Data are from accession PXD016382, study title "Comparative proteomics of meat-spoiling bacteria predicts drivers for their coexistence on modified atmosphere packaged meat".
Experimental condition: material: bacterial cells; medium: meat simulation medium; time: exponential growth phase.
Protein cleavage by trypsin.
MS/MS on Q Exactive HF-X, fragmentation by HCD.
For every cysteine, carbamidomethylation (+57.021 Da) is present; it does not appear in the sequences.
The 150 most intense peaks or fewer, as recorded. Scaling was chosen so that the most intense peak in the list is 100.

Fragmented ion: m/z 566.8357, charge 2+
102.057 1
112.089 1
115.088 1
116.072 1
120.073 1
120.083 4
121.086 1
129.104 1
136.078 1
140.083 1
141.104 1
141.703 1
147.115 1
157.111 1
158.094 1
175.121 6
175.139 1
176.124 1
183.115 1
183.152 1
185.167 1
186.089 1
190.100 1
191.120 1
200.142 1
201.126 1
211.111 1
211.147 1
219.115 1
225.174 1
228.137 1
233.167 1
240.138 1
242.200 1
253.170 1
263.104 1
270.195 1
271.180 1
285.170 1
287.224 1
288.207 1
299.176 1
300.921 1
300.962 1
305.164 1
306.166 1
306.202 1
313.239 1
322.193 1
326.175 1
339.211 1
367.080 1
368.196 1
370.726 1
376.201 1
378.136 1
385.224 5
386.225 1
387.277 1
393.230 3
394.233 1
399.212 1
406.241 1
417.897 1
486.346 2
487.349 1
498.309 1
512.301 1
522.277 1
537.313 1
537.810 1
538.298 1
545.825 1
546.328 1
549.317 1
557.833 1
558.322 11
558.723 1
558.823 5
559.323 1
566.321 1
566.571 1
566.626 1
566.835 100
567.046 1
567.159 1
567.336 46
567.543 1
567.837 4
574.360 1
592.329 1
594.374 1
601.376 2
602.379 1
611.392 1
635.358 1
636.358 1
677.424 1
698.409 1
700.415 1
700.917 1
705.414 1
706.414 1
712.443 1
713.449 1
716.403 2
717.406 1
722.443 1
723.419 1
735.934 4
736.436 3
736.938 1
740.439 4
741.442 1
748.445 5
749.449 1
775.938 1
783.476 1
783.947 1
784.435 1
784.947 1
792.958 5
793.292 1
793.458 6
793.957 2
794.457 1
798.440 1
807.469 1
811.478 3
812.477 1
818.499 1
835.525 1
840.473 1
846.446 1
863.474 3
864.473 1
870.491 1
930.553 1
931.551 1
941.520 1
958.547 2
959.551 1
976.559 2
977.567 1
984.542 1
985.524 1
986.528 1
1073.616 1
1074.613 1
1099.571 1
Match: RLDILEAFR
Estimated confidence: secure, 99%
Mods: none
Formula: C51H85N15O14
Error: +14.8 ppm
Explained intensity: 79%
Bonds covered: 8 of 8
Peak labels:
  102.06 E immonium
  112.09 R-NH3 immonium
  120.08 F immonium
  121.09 F immonium isotope
  157.11 y1-H2O+
  158.09 y1-NH3+
  175.12 y1+
  176.12 y1+ isotope
  191.12 internal-AF-CO
  219.12 internal-AF
  242.20 a2+
  253.17 b2-NH3+
  270.20 b2+
  305.16 y2-NH3+
  306.17 y2-NH3+ isotope
  306.20 b5++
  322.19 y2+
  368.20 b3-NH3+
  370.73 b6++
  376.20 y3-NH3+
  385.22 b3+
  386.23 b3+ isotope
  393.23 y3+
  394.23 y3+ isotope
  406.24 b7++
  498.31 b4+
  522.28 y4+
  557.83 precursor-H2O++
  558.32 precursor-NH3++
  558.82 precursor-NH3++ isotope
  559.32 precursor-NH3++ 2nd isotope
  566.84 precursor++
  567.34 precursor++ isotope
  567.84 precursor++ 2nd isotope
  594.37 b5-NH3+
  611.39 b5+
  635.36 y5+
  636.36 y5+ isotope
  712.44 a6+
  713.45 a6+ isotope
  723.42 b6-NH3+
  740.44 b6+
  741.44 b6+ isotope
  748.45 y6+
  749.45 y6+ isotope
  811.48 b7+
  812.48 b7+ isotope
  846.45 y7-NH3+
  863.47 y7+
  864.47 y7+ isotope
  930.55 a8+
  931.55 a8+ isotope
  941.52 b8-NH3+
  958.55 b8+
  959.55 b8+ isotope
  976.56 y8+
  977.57 y8+ isotope
Probably co-isolated: INAGRPLIFDDVVIR/3 at m/z 566.67, with b2+ 228.14, y2+ 288.21, b3+ 299.18, y3+ 387.28, y4+ 486.35, b5+ 512.30, y5+ 601.38, y6+ 716.40, b7+ 722.44, b8+ 835.53